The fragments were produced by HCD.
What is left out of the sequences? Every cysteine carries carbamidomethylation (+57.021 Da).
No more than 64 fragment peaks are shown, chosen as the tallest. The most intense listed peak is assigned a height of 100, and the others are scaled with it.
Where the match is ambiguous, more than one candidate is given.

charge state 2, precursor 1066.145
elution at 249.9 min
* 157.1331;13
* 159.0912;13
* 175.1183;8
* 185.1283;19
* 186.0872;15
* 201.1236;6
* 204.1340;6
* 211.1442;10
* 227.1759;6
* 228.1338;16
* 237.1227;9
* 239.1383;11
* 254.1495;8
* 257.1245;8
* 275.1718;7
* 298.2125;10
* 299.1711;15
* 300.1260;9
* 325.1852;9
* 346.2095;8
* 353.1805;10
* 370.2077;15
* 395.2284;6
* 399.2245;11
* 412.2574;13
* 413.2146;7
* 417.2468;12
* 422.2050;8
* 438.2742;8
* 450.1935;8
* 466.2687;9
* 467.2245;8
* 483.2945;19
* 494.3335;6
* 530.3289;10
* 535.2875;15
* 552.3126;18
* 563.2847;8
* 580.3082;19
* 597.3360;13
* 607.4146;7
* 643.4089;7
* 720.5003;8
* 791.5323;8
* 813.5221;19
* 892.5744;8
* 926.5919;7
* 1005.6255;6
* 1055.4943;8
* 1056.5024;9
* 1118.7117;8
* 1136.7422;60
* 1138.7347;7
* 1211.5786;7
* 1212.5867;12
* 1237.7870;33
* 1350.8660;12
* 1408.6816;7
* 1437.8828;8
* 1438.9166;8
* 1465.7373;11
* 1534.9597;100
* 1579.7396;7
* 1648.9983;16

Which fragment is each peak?
y2 204.1340, y3 275.1718, y4 346.2095, y5 417.2468, y6 530.3289, y7 643.4089, y9 813.5221, y10 926.5919, y12 1136.7422, y13 1237.7870, y14 1350.8660, y16 1534.9597, y17 1648.9983, b2 185.1283, b3 298.2125, b4 412.2574, b5 483.2945, b6 597.3360, b4-NH3 395.2284, b5-NH3 466.2687, b6-NH3 580.3082, a2 157.1331, NA internal 186.0872, SL internal 201.1236, PL internal 211.1442, LL internal 227.1759, LN internal 228.1338, LNA internal 299.1711, PSLT internal 399.2245, LNAN internal 413.2146, PLLGL internal 494.3335, PLLGLL internal 607.4146

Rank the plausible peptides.
ALLNANPSLTPLLGLLLAAAGK (99%)